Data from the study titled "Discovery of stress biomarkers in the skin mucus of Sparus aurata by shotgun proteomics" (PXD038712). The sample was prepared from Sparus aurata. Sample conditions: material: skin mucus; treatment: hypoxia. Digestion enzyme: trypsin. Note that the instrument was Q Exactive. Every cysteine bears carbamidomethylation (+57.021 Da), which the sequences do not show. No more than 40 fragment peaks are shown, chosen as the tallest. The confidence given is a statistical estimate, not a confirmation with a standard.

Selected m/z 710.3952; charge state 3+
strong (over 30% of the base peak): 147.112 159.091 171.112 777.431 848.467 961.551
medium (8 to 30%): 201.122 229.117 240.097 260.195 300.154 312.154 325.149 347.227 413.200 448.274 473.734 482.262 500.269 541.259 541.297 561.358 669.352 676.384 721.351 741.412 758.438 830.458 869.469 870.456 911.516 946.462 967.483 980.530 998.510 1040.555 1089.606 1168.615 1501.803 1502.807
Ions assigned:
147.11: y1 +K
260.20: y2 +I
347.23: y3 +S
448.27: y4 +T
561.36: y5 +L
676.38: y6 +D
777.43: y7 +T
848.47: y8 +A
961.55: y9 +L
1089.61: y10 +Q
1501.80: y14
171.11: b2 +AV
300.15: b3 +E
500.27: b5 +SL
911.52: b9
1040.56: b10 +E
1168.62: b11 +Q
830.46: y8-H2O
482.26: b5-H2O
201.12: SL internal
229.12: VE internal
413.20: PSVE internal
541.26: PSVEQ internal
1502.81: y14 13C
Possible sequences:
- AVESLKPSVEQLATDLTSIK: almost certain
Calculated monoisotopic mass: 2128.1627 Da; Error: +0.5 ppm; Bonds covered: 15 of 19; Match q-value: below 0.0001; Taxon: Sparus aurata; Precursor neutral mass: 2128.164 Da; Residues whose order the peaks leave open: A1-V2, S4-L5, P7-V9